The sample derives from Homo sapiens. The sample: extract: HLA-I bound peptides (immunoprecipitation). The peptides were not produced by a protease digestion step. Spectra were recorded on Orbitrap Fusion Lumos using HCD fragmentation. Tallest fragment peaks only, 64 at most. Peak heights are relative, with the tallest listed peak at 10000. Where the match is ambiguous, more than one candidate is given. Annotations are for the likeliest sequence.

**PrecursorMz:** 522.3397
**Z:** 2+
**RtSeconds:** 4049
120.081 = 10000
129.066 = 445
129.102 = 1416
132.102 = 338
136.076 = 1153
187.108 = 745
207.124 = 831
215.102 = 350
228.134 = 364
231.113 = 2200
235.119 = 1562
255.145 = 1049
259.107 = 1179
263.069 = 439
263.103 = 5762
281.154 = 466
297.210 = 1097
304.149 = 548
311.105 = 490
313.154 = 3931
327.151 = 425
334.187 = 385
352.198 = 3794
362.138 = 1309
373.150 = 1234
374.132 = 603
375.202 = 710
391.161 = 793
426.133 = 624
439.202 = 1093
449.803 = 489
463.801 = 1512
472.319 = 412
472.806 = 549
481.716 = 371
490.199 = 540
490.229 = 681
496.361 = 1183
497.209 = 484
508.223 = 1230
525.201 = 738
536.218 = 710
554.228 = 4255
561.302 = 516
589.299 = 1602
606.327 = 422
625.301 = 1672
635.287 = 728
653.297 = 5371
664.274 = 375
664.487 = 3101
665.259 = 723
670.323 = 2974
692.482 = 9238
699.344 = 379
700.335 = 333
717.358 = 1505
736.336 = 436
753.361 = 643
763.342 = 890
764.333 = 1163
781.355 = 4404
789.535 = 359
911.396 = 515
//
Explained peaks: 255.15 y2 +HV, 352.20 y3 +P, 496.36 b4, 297.21 b5++ +P, 692.48 b6 +V, 789.54 b7 +P, 463.80 b8++ +H, 334.19 y3-H2O, 664.49 a6
Match: RLLLPVPHV (confident)
Formula: C50H86N14O10
Monoisotopic mass: 1042.6651 Da
Precursor mass error: -0.3 ppm
Cleavages seen: 5 of 8
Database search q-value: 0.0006
Taxon: Homo sapiens
Measured neutral mass: 1042.665 Da
Residues the ladder does not order: R1-L4